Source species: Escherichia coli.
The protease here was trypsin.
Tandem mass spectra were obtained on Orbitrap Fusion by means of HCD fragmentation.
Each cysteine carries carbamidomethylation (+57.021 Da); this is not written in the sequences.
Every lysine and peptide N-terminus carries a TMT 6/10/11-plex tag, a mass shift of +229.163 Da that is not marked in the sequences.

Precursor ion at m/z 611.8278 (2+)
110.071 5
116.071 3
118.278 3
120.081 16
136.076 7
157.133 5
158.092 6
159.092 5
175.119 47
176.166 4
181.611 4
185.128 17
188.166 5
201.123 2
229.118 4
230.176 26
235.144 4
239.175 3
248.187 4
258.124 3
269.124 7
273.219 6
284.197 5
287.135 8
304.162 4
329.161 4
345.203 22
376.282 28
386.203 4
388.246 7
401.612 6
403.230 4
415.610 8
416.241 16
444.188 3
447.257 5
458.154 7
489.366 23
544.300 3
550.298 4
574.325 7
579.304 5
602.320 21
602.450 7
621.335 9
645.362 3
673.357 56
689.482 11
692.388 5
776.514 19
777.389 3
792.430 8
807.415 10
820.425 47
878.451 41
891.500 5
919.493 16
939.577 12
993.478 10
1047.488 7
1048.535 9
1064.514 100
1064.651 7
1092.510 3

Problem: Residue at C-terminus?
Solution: Arginine, written R.

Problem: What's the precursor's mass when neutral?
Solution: That works out to 1221.641 Da: (m/z − 1.00728) × 2.

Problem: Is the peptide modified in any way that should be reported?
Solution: No, none to report.

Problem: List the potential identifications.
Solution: DAWAFVER
Match confidence: almost certain, 99%

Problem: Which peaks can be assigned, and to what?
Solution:
120.08: immonium F
158.09: y1-NH3
159.09: immonium W
175.12: y1
201.12: VE-CO internal
229.12: VE internal
258.12: AW internal
287.14: y2-NH3
304.16: y2
329.16: AWA internal
345.20: b1
386.20: y3-NH3
388.25: a2
403.23: y3
416.24: b2
550.30: y4
574.33: a3
602.32: b3
621.34: y5
645.36: a4
673.36: b4
792.43: a5
807.42: y6
820.43: b5
878.45: y7
891.50: a6
919.49: b6
1048.54: b7